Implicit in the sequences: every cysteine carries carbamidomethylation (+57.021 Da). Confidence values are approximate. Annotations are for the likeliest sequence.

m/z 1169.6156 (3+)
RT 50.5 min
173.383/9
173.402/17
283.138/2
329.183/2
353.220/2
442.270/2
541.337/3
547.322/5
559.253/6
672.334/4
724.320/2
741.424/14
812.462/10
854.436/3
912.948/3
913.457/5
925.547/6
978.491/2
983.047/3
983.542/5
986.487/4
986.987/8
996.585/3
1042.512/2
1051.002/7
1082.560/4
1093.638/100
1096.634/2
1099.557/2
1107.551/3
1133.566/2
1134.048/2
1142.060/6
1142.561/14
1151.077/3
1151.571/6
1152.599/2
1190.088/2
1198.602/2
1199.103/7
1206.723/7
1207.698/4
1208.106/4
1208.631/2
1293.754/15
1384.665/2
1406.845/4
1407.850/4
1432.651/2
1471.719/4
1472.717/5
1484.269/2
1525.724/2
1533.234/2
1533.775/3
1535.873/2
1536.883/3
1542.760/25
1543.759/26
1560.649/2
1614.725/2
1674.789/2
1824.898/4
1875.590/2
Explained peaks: 741.42 [y7] | 812.46 [y8] | 925.55 [y9] | 996.59 [y10] | 1093.64 [y11] | 547.32 [y11^2+] | 1206.72 [y12] | 1293.75 [y13] | 1406.85 [y14] | 1535.87 [y15] | 983.05 [y19^2+] | 329.18 [b4] | 442.27 [b5] | 541.34 [b6] | 1082.56 [b10] | 1471.72 [b13] | 1542.76 [b14] | 1824.90 [b17] | 912.95 [b17^2+] | 986.49 [b18^2+] | 1051.00 [b19^2+] | 1107.55 [b20^2+] | 1151.08 [b21^2+] | 1525.72 [b14-NH3] | 1142.06 [b21-H2O^2+] | 1142.56 [b21-NH3^2+] | 1198.60 [b22-H2O^2+] | 1199.10 [b22-NH3^2+] | 283.14 [internal PGQ] | 353.22 [internal PALA] | 559.25 [internal PGQFE] | 672.33 [internal PGQFEI] | 913.46 [b17^2+ M+1] | 983.54 [y19^2+ M+1] | 986.99 [b18^2+ M+1] | 1151.57 [b21^2+ M+1] | 1407.85 [y14 M+1] | 1472.72 [b13 M+1] | 1536.88 [y15 M+1] | 1543.76 [b14 M+1]
Sequence: SAGLLVEQFHPEYAPGQFEISLPALAPLAAVDR
Confidence: 0.99
Modified residues: none
Theoretical neutral mass: 3505.8246 Da
Precursor mass error: +0.1 ppm
Share of listed intensity explained: 82%
Cleavages seen: 16 of 32
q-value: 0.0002
Protein match: Glutamine synthetase (glnA1, A0A0D8FVU3)
Precursor neutral mass: 3505.825 Da

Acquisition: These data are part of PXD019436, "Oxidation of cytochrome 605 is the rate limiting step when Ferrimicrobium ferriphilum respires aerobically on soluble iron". Organism: Ferrimicrobium acidiphilum DSM 19497. Sample conditions: run type: fraction series; strain: DSM 19497; material: cells; fraction: basic reverse phase fraction 03. Digested with trypsin. How were the spectra acquired? On Orbitrap Fusion, using HCD.